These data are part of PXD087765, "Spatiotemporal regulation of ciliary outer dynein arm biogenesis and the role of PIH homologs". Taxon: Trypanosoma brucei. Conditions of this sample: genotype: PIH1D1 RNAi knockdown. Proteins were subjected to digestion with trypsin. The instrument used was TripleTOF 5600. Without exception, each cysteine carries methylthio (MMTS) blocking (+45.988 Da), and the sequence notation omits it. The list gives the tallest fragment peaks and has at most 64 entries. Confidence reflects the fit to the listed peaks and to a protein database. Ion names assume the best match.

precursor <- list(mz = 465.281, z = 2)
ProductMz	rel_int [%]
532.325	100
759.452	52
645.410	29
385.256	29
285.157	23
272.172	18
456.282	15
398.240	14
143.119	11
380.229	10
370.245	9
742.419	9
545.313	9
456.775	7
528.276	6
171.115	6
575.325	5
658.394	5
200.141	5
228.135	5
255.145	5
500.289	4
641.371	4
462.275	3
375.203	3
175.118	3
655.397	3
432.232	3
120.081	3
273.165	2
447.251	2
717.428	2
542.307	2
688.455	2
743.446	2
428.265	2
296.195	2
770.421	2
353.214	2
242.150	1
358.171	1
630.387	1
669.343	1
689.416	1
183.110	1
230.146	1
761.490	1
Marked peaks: y1 +R at 175.118 | y2 +P at 272.172 | y3 +L at 385.256 | y4 +F at 532.325 | y5 +L at 645.410 | y6 +N at 759.452 | y6²⁺ at 380.229 | b2 +GL at 171.115 | b3 +N at 285.157 | b4 +L at 398.240 | b5 +F at 545.313 | b6 +L at 658.394 | y2-NH3 at 255.145 | y6-NH3 at 742.419 | b6-NH3 at 641.371 | a2 at 143.119 | a4 at 370.245 | parent-H2O²⁺ at 456.282 | parent-NH3²⁺ at 456.775 | internal LN-CO at 200.141 | internal LN at 228.135 | internal NLF at 375.203 | immonium F at 120.081
Proposed sequence: GLNLFLPR [0.99]
Modified residues: none | Formula: C44H72N12O10 | Calculated monoisotopic mass: 928.5494 Da | Matched intensity: 87% | Bond coverage: 6 of 7 | Protein match: protein disulfide-isomerase (Tb07.27M11.560, Q57WS0) | Measured neutral mass: 928.547 Da